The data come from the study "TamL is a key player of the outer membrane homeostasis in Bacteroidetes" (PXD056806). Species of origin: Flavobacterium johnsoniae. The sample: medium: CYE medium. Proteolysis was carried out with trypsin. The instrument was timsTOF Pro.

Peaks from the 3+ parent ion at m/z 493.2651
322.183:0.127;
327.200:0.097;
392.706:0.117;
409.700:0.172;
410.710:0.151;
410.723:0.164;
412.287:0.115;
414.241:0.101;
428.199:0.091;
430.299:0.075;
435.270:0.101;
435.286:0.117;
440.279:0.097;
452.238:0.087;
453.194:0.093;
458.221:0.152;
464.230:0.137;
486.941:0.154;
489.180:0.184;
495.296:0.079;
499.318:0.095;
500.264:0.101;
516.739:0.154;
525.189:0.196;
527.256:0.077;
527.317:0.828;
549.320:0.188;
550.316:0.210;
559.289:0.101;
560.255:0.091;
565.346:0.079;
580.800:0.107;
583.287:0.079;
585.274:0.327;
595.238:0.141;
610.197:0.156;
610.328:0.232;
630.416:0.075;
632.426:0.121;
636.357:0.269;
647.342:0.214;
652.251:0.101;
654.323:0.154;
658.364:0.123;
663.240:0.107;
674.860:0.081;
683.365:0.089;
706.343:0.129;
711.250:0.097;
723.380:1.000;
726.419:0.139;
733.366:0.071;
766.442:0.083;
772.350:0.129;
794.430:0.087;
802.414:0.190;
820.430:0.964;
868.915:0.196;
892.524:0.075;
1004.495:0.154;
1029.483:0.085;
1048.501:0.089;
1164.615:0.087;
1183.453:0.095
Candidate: DKIVAMPSSNLFR, probability 0.99
Formula: C65H108N18O19S
Theoretical neutral mass: 1476.7759 Da
Error: -1.6 ppm
Share of listed intensity explained: 40%
From protein: Outer membrane cobalamin receptor protein (SAMN05444388_10111, A0A1M5FM86)
Location: 515-527
Observed mass: 1476.773 Da
Residues the ladder does not order: D1-A5, F12-R13
Matched peaks:
mz,ion
322.183,y2
435.270,y3
549.320,y4
636.357,y5
723.380,y6
820.430,y7
410.723,y7²⁺
527.317,b5
658.364,b6
706.343,y6-NH3
802.414,y7-H2O
1004.495,y9-H2O